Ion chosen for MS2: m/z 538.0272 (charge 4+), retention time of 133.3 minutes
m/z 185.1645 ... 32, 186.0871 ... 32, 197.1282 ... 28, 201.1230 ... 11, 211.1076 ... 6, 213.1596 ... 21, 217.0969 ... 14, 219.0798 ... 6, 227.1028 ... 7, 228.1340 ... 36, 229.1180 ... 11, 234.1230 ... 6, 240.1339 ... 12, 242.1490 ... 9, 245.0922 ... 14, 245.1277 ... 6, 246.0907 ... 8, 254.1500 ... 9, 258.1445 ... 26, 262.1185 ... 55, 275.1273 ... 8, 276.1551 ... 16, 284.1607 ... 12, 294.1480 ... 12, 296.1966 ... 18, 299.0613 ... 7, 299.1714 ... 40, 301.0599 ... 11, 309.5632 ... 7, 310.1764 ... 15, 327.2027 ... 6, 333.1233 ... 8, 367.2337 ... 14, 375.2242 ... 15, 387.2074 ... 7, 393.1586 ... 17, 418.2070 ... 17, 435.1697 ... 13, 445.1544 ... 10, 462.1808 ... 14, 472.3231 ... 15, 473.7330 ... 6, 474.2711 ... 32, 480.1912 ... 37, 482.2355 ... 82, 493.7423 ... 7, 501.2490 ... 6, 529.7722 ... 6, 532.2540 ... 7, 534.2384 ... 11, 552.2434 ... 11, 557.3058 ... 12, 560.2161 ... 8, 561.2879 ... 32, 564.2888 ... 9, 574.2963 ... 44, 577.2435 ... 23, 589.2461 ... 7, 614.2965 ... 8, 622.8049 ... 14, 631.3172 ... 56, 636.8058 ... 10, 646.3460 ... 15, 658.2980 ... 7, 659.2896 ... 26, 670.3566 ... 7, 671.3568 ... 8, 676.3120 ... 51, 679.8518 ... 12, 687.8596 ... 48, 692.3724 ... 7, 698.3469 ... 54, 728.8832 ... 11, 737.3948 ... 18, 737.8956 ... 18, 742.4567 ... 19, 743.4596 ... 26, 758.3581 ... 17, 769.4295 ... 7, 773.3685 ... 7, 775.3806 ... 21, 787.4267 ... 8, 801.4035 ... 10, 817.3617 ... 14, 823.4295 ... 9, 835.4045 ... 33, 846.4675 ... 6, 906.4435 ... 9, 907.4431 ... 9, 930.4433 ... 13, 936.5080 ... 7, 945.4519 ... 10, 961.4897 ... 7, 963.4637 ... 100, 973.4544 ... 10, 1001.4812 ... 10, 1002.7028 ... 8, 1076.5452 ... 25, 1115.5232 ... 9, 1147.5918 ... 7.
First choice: FNMSPVVLNAIGAHHGEVEK (99%)
Formula: C95H149N27O28S | Mass error: +0.5 ppm | Taxon: Chlorobaculum tepidum | Neutral mass: 2148.080 Da | Residues whose order the peaks leave open: F1-N2, G16-E17, E19-K20
Explained peaks:
185.1645 → internal-VL-28
186.0871 → internal-NA
197.1282 → internal-PV
201.1230 → internal-EV-28
211.1076 → internal-EV-18
213.1596 → internal-VL
219.0798 → internal-MS
228.1340 → internal-LN
229.1180 → internal-EV
234.1230 → a2
242.1490 → internal-AIG
245.0922 → b2-17
246.0907 → internal-NM
258.1445 → y2-18
262.1185 → b2
275.1273 → internal-HH
276.1551 → y2
284.1607 → internal-SPV
296.1966 → internal-PVV
299.1714 → internal-LNA
327.2027 → internal-VLN
333.1233 → internal-NMS
375.2242 → y3
393.1586 → b3
418.2070 → y7(2+)
462.1808 → b4-18
480.1912 → b4
482.2355 → y9(2+)
529.7722 → y10-18(2+)
557.3058 → y16(3+)
560.2161 → b5-17
561.2879 → y5
574.2963 → y11(2+)
577.2435 → b5
622.8049 → y12-17(2+)
631.3172 → y12(2+)
658.2980 → b6-18
659.2896 → b6-17
676.3120 → b6
687.8596 → y13(2+)
698.3469 → y6
728.8832 → y14-17(2+)
737.3948 → y14(2+)
737.8956 → y14(2+) 13C
758.3581 → b7-17
775.3806 → b7
835.4045 → y7
906.4435 → y8
907.4431 → y8 13C
945.4519 → y9-18
963.4637 → y9
1076.5452 → y10
1147.5918 → y11

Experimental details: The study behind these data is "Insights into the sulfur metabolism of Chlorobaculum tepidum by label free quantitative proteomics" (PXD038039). Organism of origin: Chlorobaculum tepidum TLS. Conditions of this sample: material: whole cell lysate; time: 20 hours post incubation. The protease here was trypsin. The data were collected using HCD fragmentation.